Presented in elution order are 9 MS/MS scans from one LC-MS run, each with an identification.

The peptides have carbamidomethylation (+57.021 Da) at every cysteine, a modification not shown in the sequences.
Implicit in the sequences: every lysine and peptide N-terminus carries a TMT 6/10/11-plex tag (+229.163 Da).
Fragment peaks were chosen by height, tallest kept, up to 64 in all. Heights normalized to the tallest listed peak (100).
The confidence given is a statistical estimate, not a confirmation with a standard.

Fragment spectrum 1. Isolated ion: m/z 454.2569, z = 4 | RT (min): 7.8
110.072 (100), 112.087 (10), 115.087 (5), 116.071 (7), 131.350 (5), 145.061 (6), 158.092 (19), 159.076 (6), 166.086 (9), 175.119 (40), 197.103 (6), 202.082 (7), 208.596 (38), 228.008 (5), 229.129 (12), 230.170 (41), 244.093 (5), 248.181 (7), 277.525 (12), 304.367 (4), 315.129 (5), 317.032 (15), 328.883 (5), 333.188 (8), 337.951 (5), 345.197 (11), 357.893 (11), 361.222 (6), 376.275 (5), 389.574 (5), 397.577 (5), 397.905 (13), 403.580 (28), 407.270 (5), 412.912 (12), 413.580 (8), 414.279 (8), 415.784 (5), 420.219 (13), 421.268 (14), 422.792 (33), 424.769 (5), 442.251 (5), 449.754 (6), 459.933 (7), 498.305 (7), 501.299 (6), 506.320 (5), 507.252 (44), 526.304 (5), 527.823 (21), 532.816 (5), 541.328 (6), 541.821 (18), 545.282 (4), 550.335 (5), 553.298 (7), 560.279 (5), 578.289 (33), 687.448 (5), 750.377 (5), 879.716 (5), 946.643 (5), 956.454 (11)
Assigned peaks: 110.072 immonium H | 112.087 immonium R-NH3 | 145.061 internal GS | 158.092 y1-NH3 | 159.076 internal AS | 175.119 y1 | 229.129 y2-NH3 | 230.170 intact tag | 333.188 y3 | 345.197 b1 | 412.912 b7^3+ | 420.219 y4 | 421.268 b3-NH3^2+ | 449.754 precursor-H2O^4+ | 498.305 b5-NH3^2+ | 501.299 b2 | 507.252 y5 | 541.328 b6-H2O^2+ | 541.821 b6-NH3^2+ | 550.335 b6^2+ | 560.279 y6-H2O | 578.289 y6 | 956.454 y10
Proposed peptides: {"DRKPGSHASSSAR": "secure"}
Formula: C69[13C]8H130N24[15N]2O24
Intensity explained: 55%
Backbone bonds with an ion: 9 of 12
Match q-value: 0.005
Observed mass: 1812.998 Da

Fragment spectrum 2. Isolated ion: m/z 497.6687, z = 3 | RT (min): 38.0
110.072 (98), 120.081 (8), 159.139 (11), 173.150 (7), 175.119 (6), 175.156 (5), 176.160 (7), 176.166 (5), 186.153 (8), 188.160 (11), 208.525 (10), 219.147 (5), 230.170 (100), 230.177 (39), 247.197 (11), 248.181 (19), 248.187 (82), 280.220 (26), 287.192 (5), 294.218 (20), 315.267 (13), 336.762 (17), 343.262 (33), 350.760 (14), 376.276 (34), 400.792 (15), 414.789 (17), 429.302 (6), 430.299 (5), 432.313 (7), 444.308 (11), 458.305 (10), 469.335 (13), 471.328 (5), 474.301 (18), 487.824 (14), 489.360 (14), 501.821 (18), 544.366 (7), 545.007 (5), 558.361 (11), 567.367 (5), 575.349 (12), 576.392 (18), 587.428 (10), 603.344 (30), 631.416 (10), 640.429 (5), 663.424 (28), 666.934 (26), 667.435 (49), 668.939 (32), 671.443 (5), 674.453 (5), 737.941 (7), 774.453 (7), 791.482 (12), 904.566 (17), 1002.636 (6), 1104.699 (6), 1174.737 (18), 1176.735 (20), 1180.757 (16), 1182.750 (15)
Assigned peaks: 230.170 intact tag | 294.218 b1^2+ | 350.760 b2^2+ | 376.276 y1 | 414.789 b3^2+ | 458.305 b4^2+ | 489.360 y2 | 501.821 b5^2+ | 558.361 b6^2+ | 576.392 y3 | 587.428 b1 | 663.424 y4 | 774.453 y5-NH3 | 791.482 y5 | 904.566 y6 | 1002.636 b5
Proposed peptides: {"KLQSSLK": "secure"}
Formula: C59[13C]12H126N13[15N]3O17
Intensity explained: 30%
Backbone bonds with an ion: 6 of 6
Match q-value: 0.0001
Observed mass: 1489.984 Da

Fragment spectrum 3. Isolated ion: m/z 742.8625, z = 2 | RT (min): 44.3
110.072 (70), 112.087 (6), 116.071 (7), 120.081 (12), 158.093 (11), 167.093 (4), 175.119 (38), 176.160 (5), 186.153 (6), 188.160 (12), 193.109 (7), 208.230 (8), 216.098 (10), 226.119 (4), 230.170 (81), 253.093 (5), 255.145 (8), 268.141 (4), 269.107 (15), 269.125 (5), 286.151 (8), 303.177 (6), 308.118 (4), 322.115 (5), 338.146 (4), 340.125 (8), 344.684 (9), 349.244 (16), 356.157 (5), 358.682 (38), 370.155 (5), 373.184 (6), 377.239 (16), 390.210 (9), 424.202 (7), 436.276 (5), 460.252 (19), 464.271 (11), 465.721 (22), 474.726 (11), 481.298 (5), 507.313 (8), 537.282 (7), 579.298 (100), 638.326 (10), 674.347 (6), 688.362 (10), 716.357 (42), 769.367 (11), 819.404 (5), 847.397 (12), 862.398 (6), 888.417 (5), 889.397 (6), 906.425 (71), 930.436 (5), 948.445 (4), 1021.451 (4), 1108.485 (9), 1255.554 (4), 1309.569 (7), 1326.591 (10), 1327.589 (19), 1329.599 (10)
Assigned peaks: 110.072 immonium H | 112.087 immonium R-NH3 | 120.081 immonium F | 158.093 y1-NH3 | 175.119 y1 | 216.098 internal SQ | 230.170 intact tag | 253.093 internal DH | 269.107 internal HM | 286.151 y2-NH3 | 303.177 y2 | 322.115 internal SDH-H2O | 340.125 internal SDH | 349.244 a1 | 370.155 internal HMT | 373.184 y3-NH3 | 377.239 b1 | 390.210 y3 | 424.202 b5^2+ | 436.276 a2 | 464.271 b2 | 465.721 b6-H2O^2+ | 474.726 b6^2+ | 537.282 y4 | 579.298 b3 | 638.326 y5 | 688.362 a4 | 716.357 b4 | 769.367 y6 | 819.404 a5 | 847.397 b5 | 888.417 y7-H2O | 889.397 y7-NH3 | 906.425 y7 | 930.436 b6-H2O | 948.445 b6 | 1021.451 y8 | 1108.485 y9
Proposed peptides: {"FSDHMTFSQR": "secure"}
Formula: C62[13C]4H98N17[15N]O19S
Intensity explained: 75%
Backbone bonds with an ion: 9 of 9
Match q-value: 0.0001
Observed mass: 1483.710 Da

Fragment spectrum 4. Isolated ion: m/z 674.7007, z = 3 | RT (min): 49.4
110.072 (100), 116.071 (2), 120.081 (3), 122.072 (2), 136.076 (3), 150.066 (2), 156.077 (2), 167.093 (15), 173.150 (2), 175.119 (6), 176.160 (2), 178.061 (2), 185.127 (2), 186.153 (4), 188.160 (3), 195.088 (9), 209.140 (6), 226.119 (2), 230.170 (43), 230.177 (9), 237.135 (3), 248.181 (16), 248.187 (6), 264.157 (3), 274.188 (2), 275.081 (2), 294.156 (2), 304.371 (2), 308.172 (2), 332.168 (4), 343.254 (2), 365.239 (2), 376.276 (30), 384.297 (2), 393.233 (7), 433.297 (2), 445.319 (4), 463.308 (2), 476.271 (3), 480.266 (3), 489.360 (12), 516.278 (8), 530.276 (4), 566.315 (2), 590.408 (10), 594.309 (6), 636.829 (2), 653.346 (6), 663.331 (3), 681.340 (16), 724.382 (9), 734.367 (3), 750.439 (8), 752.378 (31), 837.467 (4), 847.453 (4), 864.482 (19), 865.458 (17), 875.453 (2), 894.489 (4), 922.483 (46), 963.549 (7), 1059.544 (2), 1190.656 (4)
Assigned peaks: 110.072 immonium H | 136.076 immonium Y | 167.093 internal GH-CO | 185.127 internal AL | 195.088 internal GH | 209.140 internal HV-CO | 230.170 intact tag | 237.135 internal HV | 275.081 internal NC | 294.156 internal GHV | 308.172 internal LGH | 365.239 a1 | 376.276 y1 | 393.233 b1 | 480.266 b2 | 489.360 y2 | 530.276 b8^2+ | 566.315 a3 | 590.408 y3 | 594.309 b3 | 636.829 b10^2+ | 653.346 a4 | 663.331 b4-H2O | 681.340 b4 | 724.382 a5 | 734.367 b5-H2O | 750.439 y4 | 752.378 b5 | 837.467 a6 | 847.453 b6-H2O | 864.482 y5 | 865.458 b6 | 894.489 a7 | 922.483 b7 | 963.549 y6 | 1059.544 b8
Proposed peptides: {"YSNSALGHVNCTIK": "secure"}
Formula: C82[13C]8H146N22[15N]2O26S
Intensity explained: 81%
Backbone bonds with an ion: 13 of 13
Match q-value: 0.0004
Observed mass: 2021.080 Da

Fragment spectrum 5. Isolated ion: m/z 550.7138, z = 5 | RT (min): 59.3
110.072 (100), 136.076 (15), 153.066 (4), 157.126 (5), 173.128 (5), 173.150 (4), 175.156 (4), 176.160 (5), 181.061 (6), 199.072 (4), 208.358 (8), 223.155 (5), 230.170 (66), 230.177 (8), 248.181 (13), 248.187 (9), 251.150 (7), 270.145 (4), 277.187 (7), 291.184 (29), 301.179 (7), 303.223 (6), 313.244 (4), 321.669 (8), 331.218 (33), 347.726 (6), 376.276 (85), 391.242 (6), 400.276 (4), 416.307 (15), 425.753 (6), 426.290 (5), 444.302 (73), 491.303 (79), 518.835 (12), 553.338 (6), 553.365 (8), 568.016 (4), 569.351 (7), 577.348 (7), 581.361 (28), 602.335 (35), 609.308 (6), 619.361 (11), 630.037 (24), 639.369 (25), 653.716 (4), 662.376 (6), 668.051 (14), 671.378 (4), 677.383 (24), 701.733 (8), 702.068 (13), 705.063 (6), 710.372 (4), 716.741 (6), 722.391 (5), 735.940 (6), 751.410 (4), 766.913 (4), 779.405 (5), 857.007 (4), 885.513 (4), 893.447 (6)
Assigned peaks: 110.072 immonium H | 223.155 internal IH-CO | 230.170 intact tag | 251.150 internal IH | 291.184 b3^2+ | 301.179 y3-H2O^2+ | 303.223 a1 | 331.218 b1 | 347.726 b4^2+ | 376.276 y1 | 391.242 b5^2+ | 416.307 a2 | 425.753 b6-H2O^2+ | 426.290 b2-H2O | 444.302 b2 | 491.303 y2 | 553.365 a3 | 569.351 b8^2+ | 577.348 b13^3+ | 581.361 b3 | 602.335 y3-NH3 | 619.361 y3 | 639.369 b15^3+ | 677.383 b16^3+ | 735.940 b11-NH3^2+ | 857.007 b13-NH3^2+ | 885.513 b14-NH3^2+
Proposed peptides: {"TIHLSSIRPPRLEGENTQDK": "secure"}
Formula: C113[13C]8H203N33[15N]2O37
Intensity explained: 73%
Backbone bonds with an ion: 12 of 19
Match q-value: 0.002
Observed mass: 2748.533 Da

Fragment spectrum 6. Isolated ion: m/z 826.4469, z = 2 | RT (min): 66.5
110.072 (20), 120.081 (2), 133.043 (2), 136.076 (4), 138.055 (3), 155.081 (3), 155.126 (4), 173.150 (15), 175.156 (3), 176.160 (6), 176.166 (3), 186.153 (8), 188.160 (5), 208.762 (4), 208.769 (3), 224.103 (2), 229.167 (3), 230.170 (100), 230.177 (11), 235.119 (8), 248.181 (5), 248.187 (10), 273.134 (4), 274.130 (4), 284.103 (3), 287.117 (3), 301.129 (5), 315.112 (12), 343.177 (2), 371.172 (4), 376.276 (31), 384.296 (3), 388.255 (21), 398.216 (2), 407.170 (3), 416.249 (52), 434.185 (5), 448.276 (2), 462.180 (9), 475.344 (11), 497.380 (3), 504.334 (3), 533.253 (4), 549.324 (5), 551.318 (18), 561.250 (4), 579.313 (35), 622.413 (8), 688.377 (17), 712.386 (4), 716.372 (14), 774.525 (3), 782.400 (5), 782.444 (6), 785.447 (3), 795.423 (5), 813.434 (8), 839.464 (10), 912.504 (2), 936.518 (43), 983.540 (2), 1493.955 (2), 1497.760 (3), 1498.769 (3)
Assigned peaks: 110.072 immonium H | 120.081 immonium F | 133.043 immonium C(cam) | 136.076 immonium Y | 155.081 internal PG | 230.170 intact tag | 235.119 internal HP | 273.134 internal YH-CO | 301.129 internal YH | 315.112 internal PGC | 376.276 y1 | 388.255 a1 | 416.249 b1 | 462.180 internal PGCF | 475.344 y2 | 551.318 a2 | 561.250 internal PGCFV | 579.313 b2 | 622.413 y3 | 688.377 a3 | 716.372 b3 | 782.444 y4 | 839.464 y5 | 936.518 y6
Proposed peptides: {"WYHPGCFVK": "secure"}
Formula: C74[13C]8H116N16[15N]2O16S
Intensity explained: 72%
Backbone bonds with an ion: 8 of 8
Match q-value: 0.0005
Observed mass: 1650.879 Da

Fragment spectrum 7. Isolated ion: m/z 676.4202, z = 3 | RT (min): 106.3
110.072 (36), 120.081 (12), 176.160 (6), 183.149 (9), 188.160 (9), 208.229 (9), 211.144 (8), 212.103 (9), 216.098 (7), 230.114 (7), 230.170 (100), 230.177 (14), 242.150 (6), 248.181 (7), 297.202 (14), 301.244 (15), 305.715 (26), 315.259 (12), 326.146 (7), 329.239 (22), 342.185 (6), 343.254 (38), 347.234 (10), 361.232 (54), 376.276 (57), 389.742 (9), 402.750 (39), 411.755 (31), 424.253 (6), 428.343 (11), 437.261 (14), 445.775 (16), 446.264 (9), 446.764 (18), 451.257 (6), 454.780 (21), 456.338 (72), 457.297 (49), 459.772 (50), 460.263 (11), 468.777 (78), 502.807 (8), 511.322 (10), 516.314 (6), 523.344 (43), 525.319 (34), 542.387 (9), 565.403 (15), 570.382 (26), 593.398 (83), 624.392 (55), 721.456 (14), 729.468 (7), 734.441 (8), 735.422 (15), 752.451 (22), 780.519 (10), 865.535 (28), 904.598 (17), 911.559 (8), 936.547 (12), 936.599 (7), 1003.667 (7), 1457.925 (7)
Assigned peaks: 110.072 immonium H | 120.081 immonium F | 212.103 internal QT-H2O | 216.098 internal TN | 230.114 internal QT | 230.170 intact tag | 242.150 internal LQ | 297.202 b3^2+ | 315.259 a1 | 343.254 b1 | 361.232 b4^2+ | 376.276 y1 | 402.750 b5-H2O^2+ | 411.755 b5^2+ | 428.343 a2 | 456.338 b2 | 459.772 b6-H2O^2+ | 460.263 b6-NH3^2+ | 468.777 b6^2+ | 516.314 b7-H2O^2+ | 523.344 y2 | 525.319 b7^2+ | 565.403 a3 | 593.398 b3 | 624.392 y3 | 721.456 b4 | 734.441 y4-H2O | 735.422 y4-NH3 | 752.451 y4 | 865.535 y5 | 936.547 b6
Proposed peptides: {"LIHQTNLILQTFK": "secure"}
Formula: C89[13C]8H161N21[15N]2O23
Intensity explained: 70%
Backbone bonds with an ion: 12 of 12
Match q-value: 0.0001
Observed mass: 2026.239 Da
Looks chimeric with: VQIPIMLVGNKK (3+), giving 457.297 b2 | 570.382 b3 | 780.519 b5 | 904.598 y4 | 911.559 b6 | 1003.667 y5 | 1457.925 y9

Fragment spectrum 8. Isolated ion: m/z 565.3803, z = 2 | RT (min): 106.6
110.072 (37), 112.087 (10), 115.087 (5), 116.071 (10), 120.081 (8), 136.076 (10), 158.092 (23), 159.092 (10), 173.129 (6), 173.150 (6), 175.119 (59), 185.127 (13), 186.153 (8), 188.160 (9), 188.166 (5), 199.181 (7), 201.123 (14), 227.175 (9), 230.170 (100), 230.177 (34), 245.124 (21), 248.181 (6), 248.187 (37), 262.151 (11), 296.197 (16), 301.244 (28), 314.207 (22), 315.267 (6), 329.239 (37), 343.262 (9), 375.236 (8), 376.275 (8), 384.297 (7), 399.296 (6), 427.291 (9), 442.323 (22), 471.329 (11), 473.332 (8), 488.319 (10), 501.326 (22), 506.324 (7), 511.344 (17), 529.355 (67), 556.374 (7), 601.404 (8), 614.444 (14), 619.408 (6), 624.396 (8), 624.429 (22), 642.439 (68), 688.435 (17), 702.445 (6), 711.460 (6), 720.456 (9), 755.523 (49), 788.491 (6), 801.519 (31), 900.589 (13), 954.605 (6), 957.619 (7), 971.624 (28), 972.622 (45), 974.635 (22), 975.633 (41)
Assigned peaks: 112.087 immonium R-NH3 | 158.092 y1-NH3 | 173.129 internal LS-CO | 175.119 y1 | 199.181 internal IL-CO | 201.123 internal LS | 227.175 internal IL | 230.170 intact tag | 245.124 y2-NH3 | 262.151 y2 | 296.197 internal LSI-H2O | 301.244 a1 | 314.207 internal LSI | 329.239 b1 | 375.236 y3 | 427.291 internal LSIL | 442.323 b2 | 488.319 y4 | 511.344 b3-H2O | 529.355 b3 | 556.374 precursor-H2O^2+ | 601.404 y5 | 614.444 a4 | 624.429 b4-H2O | 642.439 b4 | 688.435 y6 | 755.523 b5 | 801.519 y7
Proposed peptides: {"VLSILISR": "secure"}
Formula: C49[13C]4H97N12[15N]O13
Intensity explained: 60%
Backbone bonds with an ion: 7 of 7
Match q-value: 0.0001
Observed mass: 1128.746 Da

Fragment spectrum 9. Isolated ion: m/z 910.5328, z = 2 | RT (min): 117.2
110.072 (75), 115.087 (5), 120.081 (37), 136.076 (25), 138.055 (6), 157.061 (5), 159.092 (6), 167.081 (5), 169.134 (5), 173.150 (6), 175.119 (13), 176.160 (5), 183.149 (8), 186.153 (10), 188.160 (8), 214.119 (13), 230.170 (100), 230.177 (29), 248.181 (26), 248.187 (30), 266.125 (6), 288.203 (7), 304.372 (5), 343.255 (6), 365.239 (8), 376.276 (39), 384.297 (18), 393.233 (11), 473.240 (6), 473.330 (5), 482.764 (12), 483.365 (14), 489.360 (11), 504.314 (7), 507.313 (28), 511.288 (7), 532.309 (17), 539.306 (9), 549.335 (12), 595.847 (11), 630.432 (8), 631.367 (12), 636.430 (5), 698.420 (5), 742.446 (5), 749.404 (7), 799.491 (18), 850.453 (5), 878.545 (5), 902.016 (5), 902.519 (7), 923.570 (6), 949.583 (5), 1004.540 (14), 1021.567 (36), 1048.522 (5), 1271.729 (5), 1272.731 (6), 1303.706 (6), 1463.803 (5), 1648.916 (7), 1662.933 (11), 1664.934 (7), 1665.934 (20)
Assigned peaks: 120.081 immonium F | 136.076 immonium Y | 230.170 intact tag | 365.239 a1 | 376.276 y1 | 393.233 b1 | 473.240 internal PLFD | 489.360 y2 | 511.288 b6^2+ | 532.309 b2-NH3 | 549.335 b2 | 636.430 y3 | 742.446 b4-NH3 | 799.491 y4 | 902.016 precursor-NH3^2+ | 902.519 precursor-NH3^2+ M+1 | 1004.540 b6-NH3 | 1021.567 b6 | 1271.729 y8 | 1272.731 y8 M+1
Proposed peptides: {"YRPLFDYFLK": "secure"}
Formula: C85[13C]8H136N16[15N]2O19
Intensity explained: 43%
Backbone bonds with an ion: 6 of 9
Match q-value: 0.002
Observed mass: 1819.051 Da

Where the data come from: Sample origin: Homo sapiens. The sample: run type: fraction series; material: cells; fraction: 8. Proteins were proteolysed with trypsin. MS instrument: Q Exactive HF | fragmentation: HCD.